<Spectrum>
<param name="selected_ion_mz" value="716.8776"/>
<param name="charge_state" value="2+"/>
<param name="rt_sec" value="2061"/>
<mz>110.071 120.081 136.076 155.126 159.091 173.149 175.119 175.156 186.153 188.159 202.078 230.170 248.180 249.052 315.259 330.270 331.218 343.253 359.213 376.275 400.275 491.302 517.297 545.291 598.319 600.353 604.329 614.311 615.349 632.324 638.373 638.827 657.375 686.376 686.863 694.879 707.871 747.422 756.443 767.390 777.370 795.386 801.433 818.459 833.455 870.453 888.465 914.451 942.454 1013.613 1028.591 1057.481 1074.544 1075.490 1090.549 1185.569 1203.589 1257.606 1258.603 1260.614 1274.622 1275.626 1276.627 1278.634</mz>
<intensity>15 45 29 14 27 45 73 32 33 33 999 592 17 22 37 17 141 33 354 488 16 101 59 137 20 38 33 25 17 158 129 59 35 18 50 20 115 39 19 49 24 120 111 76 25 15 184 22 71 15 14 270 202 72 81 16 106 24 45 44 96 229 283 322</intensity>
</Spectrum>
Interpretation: (+229.16)-EWSYFDK(+229.16)
Confidence in the match: 99%
Modified residues: a TMT 6/10/11-plex tag on the N-terminus and a TMT 6/10/11-plex tag on K7
Elemental formula: C63[13C]8H99N11[15N]2O18
Monoisotopic mass: 1431.7440 Da
Mass error: -2.3 ppm
Intensity explained: 52%
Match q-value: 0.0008
Protein match: Toxin-antitoxin system YwqK family antitoxin (EU348_18820, A0A411DRZ7)
Protein positions: 79-85
Neutral mass: 1431.741 Da
Stretches of unproven order: none
Interpreted peaks:
376.28 y1
491.30 y2
638.37 y3
801.43 y4
888.47 y5
1074.54 y6
359.21 b1
545.29 b2
632.32 b3
795.39 b4
942.45 b5
1057.48 b6
870.45 y5-H2O
614.31 b3-H2O
777.37 b4-H2O
331.22 a1
517.30 a2
604.33 a3
767.39 a4
707.87 precursor-H2O 2+
120.08 imm. F
136.08 imm. Y
159.09 imm. W
230.17 intact tag

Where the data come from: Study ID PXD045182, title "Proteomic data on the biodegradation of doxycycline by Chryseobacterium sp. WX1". The sample derives from Chryseobacterium sp. P567. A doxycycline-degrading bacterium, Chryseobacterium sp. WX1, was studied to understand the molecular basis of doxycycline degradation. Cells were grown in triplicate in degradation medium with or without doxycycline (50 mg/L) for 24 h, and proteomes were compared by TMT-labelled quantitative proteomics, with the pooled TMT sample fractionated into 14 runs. The sample: strain: WX1; material: cells; time: 24 h; medium: doxycycline degradation medium. Enzyme used for proteolysis: trypsin. Instrument: Orbitrap Exploris 480; fragmentation: HCD.